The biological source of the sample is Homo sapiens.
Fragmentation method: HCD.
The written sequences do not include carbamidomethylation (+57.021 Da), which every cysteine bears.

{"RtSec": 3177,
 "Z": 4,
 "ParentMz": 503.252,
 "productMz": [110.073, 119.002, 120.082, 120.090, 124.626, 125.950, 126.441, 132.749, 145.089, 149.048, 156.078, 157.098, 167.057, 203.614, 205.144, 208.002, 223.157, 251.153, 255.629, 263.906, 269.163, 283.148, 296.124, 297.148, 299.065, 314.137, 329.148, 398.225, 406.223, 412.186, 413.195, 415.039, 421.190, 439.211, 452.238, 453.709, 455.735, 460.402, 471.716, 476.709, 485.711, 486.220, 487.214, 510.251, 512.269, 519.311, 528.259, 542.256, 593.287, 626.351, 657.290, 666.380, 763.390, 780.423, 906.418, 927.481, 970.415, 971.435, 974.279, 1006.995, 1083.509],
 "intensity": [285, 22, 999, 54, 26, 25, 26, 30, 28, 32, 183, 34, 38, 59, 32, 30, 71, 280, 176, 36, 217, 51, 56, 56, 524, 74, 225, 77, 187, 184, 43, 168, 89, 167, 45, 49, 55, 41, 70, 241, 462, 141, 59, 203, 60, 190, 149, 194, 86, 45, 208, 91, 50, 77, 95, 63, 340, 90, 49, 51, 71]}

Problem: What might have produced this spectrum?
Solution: PGFHAM[Oxidation]PSEIFNFLHLH [99%]

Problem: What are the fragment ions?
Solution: H immonium 110.07; F immonium 120.08; y1 156.08; y3++ 203.61; y2-H2O 251.15; b5++ 255.63; y2 269.16; int PSE 314.14; b6++ 329.15; int FLH 398.23; y3 406.22; b8-H2O++ 412.19; int GFHA 413.20; b8++ 421.19; b4 439.21; y7-NH3++ 455.74; b9-H2O++ 476.71; b9++ 485.71; b5 510.25; int NFLH 512.27; y4 519.31; b10++ 542.26; b6-CH4SO 593.29; b6 657.29; y5 666.38; y6-NH3 763.39; y6 780.42; b9-CH4SO 906.42; y7 927.48; b9 970.42; b10 1083.51

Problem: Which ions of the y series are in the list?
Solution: y1, y2, y3, y4, y5, y6 and y7.

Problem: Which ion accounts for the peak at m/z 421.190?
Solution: Assignment for m/z 421.190: b8++, i.e. the first 8 residues (PGFHAMPS), charge 2+.

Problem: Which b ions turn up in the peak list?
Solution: b4, b5, b6, b8, b9 and b10.

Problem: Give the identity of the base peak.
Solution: m/z 120.082, ion F immonium, the immonium ion of phenylalanine.